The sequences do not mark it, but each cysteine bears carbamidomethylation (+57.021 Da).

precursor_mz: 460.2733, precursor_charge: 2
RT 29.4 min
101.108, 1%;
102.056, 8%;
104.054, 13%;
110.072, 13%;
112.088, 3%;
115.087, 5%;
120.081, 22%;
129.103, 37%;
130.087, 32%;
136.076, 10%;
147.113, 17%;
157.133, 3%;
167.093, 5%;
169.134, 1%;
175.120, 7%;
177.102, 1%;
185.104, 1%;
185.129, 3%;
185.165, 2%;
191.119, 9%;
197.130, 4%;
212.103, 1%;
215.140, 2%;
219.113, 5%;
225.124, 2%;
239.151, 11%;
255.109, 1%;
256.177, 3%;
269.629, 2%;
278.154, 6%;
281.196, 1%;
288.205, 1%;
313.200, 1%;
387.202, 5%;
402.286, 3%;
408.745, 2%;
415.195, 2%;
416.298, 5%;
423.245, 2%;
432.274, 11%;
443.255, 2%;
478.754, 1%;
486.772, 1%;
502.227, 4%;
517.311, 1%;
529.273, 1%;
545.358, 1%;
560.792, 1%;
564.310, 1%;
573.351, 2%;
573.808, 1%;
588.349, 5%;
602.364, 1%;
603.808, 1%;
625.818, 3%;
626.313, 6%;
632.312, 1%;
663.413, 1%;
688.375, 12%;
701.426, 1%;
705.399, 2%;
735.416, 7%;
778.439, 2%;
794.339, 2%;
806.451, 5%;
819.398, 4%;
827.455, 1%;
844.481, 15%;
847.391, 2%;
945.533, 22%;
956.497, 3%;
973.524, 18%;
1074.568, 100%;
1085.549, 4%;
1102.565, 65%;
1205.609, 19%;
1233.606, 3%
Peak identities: 101.108: imm K, 112.088: imm R-NH3, 120.081: imm F, 157.133: a2+, 175.120: y1+, 185.129: b2+, 402.286: y3+, 517.311: y4+, 588.349: y5+, 735.416: y6+, 806.451: y7+
Candidates, best first:
1. IAFADVKR (prob. 90%)
Formula: C42H70N12O11; Calculated mass: 918.5287 Da; Share of listed intensity explained: 10%; Backbone bonds with an ion: 6 of 7; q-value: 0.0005; Protein: Pyruvate, phosphate dikinase (ppdK, A0A0B7GVS2); Precursor neutral mass: 918.532 Da
Likely co-fragmented peptide: VRGFIDREEMK, charge 3, m/z 460.58; its peaks: 147.113: y1+, 256.177: b2+, 278.154: y2+, 313.200: b3+, 573.351: b5+, 688.375: b6+, 844.481: b7+, 973.524: b8+, 1102.565: b9+, 1233.606: b10+

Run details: The sample: material: cell pellet. The digest was prepared with trypsin. MS/MS acquired on Q Exactive.